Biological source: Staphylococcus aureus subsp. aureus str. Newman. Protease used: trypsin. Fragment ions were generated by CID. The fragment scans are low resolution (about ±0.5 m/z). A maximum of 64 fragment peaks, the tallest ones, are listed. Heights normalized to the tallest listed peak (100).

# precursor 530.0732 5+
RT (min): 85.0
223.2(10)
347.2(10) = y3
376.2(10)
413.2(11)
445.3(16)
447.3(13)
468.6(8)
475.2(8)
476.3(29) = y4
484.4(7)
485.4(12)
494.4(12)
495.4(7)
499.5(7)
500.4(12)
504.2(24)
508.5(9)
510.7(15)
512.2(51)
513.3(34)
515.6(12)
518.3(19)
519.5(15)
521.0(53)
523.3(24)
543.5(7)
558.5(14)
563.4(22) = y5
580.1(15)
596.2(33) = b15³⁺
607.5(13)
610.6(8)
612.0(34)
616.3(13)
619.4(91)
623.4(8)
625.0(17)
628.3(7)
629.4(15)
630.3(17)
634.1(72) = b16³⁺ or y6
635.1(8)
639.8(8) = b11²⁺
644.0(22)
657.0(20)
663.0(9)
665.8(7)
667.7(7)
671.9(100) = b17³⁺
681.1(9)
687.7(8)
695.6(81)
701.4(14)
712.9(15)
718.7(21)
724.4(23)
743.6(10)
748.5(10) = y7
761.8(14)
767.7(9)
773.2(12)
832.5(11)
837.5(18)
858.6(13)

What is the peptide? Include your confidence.
IAELDKQIDHDQHELLNASELSK (confidence 95%)